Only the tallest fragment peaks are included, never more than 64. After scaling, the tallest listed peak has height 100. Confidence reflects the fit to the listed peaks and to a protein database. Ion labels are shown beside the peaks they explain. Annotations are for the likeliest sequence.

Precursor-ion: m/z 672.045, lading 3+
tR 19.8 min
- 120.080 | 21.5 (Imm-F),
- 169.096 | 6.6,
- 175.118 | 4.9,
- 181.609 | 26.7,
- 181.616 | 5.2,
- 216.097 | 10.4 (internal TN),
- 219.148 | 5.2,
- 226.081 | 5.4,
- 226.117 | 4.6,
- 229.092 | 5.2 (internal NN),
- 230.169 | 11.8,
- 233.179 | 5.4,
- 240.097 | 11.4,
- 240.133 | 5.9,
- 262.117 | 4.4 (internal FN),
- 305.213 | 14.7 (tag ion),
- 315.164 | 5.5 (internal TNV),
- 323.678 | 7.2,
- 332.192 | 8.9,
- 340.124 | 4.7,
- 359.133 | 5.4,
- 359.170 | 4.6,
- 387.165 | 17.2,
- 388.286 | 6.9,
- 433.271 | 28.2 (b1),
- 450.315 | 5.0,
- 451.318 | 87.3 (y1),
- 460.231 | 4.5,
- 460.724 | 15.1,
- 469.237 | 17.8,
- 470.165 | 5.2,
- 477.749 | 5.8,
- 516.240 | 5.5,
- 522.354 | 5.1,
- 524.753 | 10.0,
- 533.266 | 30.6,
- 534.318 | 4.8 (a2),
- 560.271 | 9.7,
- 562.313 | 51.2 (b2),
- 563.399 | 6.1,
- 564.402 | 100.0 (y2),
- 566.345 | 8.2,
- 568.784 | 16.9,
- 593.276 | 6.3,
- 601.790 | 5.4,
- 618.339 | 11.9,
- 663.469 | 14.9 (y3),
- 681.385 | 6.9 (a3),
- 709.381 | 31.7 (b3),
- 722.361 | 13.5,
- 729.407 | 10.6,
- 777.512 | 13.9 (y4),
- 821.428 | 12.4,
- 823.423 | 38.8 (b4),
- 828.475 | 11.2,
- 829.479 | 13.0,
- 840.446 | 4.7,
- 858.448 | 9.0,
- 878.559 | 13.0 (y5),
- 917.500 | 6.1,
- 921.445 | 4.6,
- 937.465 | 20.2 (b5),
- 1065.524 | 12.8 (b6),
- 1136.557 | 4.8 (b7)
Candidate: [TMTpro]-QEFNNQATNVIK[TMTpro]
Confidence in the match: secure
Modified residues: a TMTpro tag on the N-terminus and a TMTpro tag on K12
Share of listed intensity explained: 55%
Bond coverage: 11 of 11
Protein's organism: Homo sapiens
Neutral mass: 2013.113 Da

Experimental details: Species: Homo sapiens. The study asks why Merkel cell carcinoma cells are sensitive to PRMT5 inhibition. Cells were treated with a PRMT5 inhibitor for 4, 8 or 12 days and profiled by multiplexed TMT proteomics, alongside CRISPR screening and transcriptome analysis of detained intron splicing. Sample details: material: Merkel cell carcinoma cells. Peptides were produced with trypsin as the protease. Precursors were fragmented using HCD; instrument: Orbitrap Eclipse.